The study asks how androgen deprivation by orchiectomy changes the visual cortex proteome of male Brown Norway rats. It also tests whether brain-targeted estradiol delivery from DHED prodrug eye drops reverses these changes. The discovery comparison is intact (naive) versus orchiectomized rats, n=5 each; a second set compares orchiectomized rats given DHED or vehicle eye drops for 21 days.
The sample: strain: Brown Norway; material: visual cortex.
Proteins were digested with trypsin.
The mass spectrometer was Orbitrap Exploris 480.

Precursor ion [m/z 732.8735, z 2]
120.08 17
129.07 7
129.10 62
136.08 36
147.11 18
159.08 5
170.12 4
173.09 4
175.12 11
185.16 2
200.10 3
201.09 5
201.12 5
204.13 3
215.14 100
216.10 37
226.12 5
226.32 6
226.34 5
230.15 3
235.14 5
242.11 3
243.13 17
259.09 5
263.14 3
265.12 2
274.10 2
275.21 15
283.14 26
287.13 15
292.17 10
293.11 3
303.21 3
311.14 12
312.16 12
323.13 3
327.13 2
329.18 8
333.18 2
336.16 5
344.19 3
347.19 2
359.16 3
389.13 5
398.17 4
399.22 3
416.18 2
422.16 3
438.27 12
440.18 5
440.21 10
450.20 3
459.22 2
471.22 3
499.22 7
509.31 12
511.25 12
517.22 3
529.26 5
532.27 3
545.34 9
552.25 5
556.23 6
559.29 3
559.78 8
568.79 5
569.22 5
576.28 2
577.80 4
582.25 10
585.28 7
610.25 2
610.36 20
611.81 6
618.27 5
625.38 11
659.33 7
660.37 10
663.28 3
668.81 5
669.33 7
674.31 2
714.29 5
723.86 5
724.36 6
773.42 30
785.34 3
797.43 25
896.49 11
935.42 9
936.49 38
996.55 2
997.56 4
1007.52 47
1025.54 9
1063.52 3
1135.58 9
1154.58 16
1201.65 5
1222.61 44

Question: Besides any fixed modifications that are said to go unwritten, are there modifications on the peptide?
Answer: No modification to report.

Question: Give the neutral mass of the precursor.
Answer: Neutral mass: 1463.732 Da; formula: (m/z − 1.00728) × 2.

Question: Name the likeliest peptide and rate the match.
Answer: EISQAYYTAYKK
Conf.: confident, 99%

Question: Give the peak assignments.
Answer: 129.10 -> y(1)-H2O; 136.08 -> Imm-Y; 147.11 -> y(1); 173.09 -> int(TA); 200.10 -> int(QA); 201.12 -> int(IS); 215.14 -> a(2); 216.10 -> int(SQ); 243.13 -> b(2); 265.12 -> int(YT); 275.21 -> y(2); 287.13 -> int(SQA); 292.17 -> int(YK); 312.16 -> b(3)-H2O; 327.13 -> int(YY); 329.18 -> int(ISQ); 336.16 -> int(YTA); 398.17 -> int(AYY); 438.27 -> y(3); 440.21 -> b(4)-H2O; 450.20 -> int(SQAY); 499.22 -> int(AYYT); 509.31 -> y(4); 511.25 -> b(5)-H2O; 529.26 -> b(5); 559.29 -> y(9)-H2O²⁺; 559.78 -> y(9)-NH3²⁺; 610.36 -> y(5); 611.81 -> y(10)²⁺; 674.31 -> b(6)-H2O; 724.36 -> p-NH3²⁺; 773.42 -> y(6); 936.49 -> y(7); 1007.52 -> y(8); 1135.58 -> y(9); 1222.61 -> y(10)
Likely interfering peptide: FYEEVHDLERK, 2+, precursor 732.86. Ions: 303.21 -> y(2); 311.14 -> b(2); 440.18 -> b(3); 545.34 -> y(4); 569.22 -> b(4); 660.37 -> y(5); 797.43 -> y(6); 896.49 -> y(7); 1025.54 -> y(8); 1154.58 -> y(9)